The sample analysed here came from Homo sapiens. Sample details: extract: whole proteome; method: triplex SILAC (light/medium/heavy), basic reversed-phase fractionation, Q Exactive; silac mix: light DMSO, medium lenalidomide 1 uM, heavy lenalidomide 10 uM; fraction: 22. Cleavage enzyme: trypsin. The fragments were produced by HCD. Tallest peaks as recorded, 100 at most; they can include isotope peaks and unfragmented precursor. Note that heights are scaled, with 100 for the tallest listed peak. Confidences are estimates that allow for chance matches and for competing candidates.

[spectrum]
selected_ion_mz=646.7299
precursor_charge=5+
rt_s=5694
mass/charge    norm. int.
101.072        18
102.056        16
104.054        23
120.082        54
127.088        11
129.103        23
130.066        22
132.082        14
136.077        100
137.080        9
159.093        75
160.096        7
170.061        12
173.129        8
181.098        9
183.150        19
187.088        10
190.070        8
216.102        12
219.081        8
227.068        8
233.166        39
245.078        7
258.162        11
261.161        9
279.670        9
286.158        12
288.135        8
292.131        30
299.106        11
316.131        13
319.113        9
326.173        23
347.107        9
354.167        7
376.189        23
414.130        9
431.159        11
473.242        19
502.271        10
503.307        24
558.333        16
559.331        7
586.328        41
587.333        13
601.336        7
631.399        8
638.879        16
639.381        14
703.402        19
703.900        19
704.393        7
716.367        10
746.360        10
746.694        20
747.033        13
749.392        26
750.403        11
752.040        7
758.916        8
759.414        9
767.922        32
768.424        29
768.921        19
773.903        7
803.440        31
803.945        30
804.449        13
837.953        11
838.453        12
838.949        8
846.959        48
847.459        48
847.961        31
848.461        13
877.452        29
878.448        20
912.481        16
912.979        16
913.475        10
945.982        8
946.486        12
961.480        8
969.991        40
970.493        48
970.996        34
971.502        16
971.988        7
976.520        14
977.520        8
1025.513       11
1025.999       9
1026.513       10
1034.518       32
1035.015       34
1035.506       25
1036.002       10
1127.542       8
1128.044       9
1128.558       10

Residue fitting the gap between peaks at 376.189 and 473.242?
Here the gap is 97.053, a match for proline (P) with its residue mass of 97.053.

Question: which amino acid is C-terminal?
K, lysine.

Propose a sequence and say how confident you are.
  FIDPIYQVWEDMSAEELQEFKKPMKK	almost certain

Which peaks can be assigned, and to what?
101.072 -> imm. Q, 102.056 -> imm. E, 104.054 -> imm. M, 120.082 -> imm. F, 129.103 -> y1-H2O, 136.077 -> imm. Y, 137.080 -> imm. Y isotope, 159.093 -> imm. W, 160.096 -> imm. W isotope, 219.081 -> int MS, 227.068 -> int ED-H2O, 233.166 -> a2, 245.078 -> int ED, 258.162 -> int VW-CO, 261.161 -> b2, 286.158 -> int VW, 288.135 -> int WE-CO, 292.131 -> int YQ, 316.131 -> int WE, 326.173 -> int IDP, 376.189 -> b3, 431.159 -> int WED, 473.242 -> b4, 502.271 -> int PIYQ, 503.307 -> y4, 558.333 -> a5, 559.331 -> a5 isotope, 586.328 -> b5, 587.333 -> b5 isotope, 601.336 -> int PIYQV, 631.399 -> y5, 638.879 -> y10++, 639.381 -> y10++ isotope, 703.402 -> y11++, 703.900 -> y11++ isotope, 749.392 -> b6, 752.040 -> y18+++, 758.916 -> y12-H2O++, 759.414 -> y12-NH3++, 767.922 -> y12++, 768.424 -> y12++ isotope, 768.921 -> y12++ 2nd isotope, 803.440 -> y13++, 803.945 -> y13++ isotope, 804.449 -> y13++ 2nd isotope, 837.953 -> y14-H2O++, 838.453 -> y14-NH3++, 838.949 -> y14-NH3++ isotope, 846.959 -> y14++, 847.459 -> y14++ isotope, 847.961 -> y14++ 2nd isotope, 848.461 -> y14++ 3rd isotope, 877.452 -> b7, 878.448 -> b7 isotope, 912.481 -> y15++, 912.979 -> y15++ isotope, 913.475 -> y15++ 2nd isotope, 961.480 -> y16-NH3++, 969.991 -> y16++, 970.493 -> y16++ isotope, 970.996 -> y16++ 2nd isotope, 971.502 -> y16++ 3rd isotope, 976.520 -> b8, 977.520 -> b8 isotope, 1025.513 -> y17-H2O++, 1025.999 -> y17-NH3++, 1034.518 -> y17++, 1035.015 -> y17++ isotope

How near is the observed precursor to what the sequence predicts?
Theoretical m/z 646.7248; mass error +7.9 ppm.

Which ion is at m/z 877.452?
The ion observed at m/z 877.452 is b7. It represents the first 7 residues (FIDPIYQ), charge 1+.

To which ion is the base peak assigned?
The signal at m/z 136.077 corresponds to imm. Y, namely the immonium ion of tyrosine.

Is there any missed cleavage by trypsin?
Yes, 2: after K21 and K25.